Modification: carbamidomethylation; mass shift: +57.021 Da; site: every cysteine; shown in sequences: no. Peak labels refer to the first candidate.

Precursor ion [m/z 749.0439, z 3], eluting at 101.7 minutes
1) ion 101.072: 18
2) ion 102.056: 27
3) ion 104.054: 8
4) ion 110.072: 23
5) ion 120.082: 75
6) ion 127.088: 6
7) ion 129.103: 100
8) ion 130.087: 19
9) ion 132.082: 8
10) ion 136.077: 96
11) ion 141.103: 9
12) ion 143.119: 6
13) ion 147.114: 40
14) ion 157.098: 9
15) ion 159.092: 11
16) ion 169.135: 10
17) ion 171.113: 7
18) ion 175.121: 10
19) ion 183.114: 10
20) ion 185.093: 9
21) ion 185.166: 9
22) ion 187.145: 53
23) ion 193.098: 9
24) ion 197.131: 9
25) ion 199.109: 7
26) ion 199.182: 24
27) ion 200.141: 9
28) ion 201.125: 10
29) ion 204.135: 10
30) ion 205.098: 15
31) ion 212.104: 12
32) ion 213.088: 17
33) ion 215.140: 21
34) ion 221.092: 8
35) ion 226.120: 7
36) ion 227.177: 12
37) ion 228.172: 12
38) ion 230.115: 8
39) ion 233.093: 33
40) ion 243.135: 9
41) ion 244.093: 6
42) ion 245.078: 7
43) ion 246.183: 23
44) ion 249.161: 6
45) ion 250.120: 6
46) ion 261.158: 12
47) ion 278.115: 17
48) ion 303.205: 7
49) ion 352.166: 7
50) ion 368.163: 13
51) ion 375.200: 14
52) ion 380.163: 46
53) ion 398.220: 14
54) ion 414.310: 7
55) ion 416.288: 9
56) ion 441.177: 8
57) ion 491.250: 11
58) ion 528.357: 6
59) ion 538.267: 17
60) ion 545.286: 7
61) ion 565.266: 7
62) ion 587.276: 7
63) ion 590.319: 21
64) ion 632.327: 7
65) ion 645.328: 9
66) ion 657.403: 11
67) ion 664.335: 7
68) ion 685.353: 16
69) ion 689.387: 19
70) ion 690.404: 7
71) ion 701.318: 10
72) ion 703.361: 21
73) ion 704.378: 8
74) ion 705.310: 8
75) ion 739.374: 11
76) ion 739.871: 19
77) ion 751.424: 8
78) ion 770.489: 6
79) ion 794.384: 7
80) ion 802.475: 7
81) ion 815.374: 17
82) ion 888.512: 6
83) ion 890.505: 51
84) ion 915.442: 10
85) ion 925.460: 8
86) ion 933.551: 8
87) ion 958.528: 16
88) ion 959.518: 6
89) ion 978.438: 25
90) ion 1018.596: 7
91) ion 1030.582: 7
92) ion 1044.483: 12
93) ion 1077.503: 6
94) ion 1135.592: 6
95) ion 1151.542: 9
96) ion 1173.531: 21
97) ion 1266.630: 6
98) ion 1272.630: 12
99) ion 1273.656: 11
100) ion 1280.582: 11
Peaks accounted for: {"101.072": "immonium Q", "120.082": "immonium F", "129.103": "y1-H2O", "130.087": "y1-NH3", "147.114": "y1", "159.092": "immonium W", "491.250": "y4", "590.319": "y5", "689.387": "y6", "802.475": "y7"}
Top candidate: KIWCFGPDGNGPNLVVDQTK
Probability: 0.90
Elemental formula: C100H153N27O30S
Precursor error: +4.5 ppm
Explained intensity: 21%
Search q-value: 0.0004
Measured neutral mass: 2244.110 Da
Stretches of unproven order: K1-N13, D17-T19

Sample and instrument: Organism(s): Candida albicans. Conditions of this sample: material: isolated mitochondria; extract: FASP trypsin digest. Digest: trypsin. Instrument and fragmentation method: LTQ Orbitrap Elite, HCD.